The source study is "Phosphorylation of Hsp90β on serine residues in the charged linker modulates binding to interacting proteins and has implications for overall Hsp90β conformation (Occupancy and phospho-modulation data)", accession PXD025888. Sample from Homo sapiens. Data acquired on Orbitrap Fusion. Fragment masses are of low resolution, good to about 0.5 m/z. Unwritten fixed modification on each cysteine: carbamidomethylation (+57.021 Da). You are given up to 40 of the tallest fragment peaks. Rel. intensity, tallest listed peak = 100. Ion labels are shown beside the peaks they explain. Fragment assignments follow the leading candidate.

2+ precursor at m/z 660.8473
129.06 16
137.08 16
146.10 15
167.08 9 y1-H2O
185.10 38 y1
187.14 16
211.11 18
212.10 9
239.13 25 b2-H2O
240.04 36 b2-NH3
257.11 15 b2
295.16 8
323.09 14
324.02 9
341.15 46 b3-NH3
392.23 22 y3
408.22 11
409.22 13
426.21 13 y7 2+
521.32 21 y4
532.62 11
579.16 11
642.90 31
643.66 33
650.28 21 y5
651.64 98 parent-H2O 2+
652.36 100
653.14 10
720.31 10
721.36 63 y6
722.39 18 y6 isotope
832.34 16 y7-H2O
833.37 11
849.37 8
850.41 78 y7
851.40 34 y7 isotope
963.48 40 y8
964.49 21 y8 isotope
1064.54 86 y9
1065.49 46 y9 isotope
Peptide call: QQTLEAEEAK(+8)R(+10)
Probability: 0.99
PTMs: a heavy SILAC label on K10 and a heavy SILAC label on R11
Formula: C41[13C]12H91N11[15N]6O21
Theoretical neutral mass: 1319.6800 Da
Bond coverage: 8 of 10
From protein: Drebrin (DBN1, Q16643)
Measured neutral mass: 1319.680 Da
Order taken from the database: A9-K10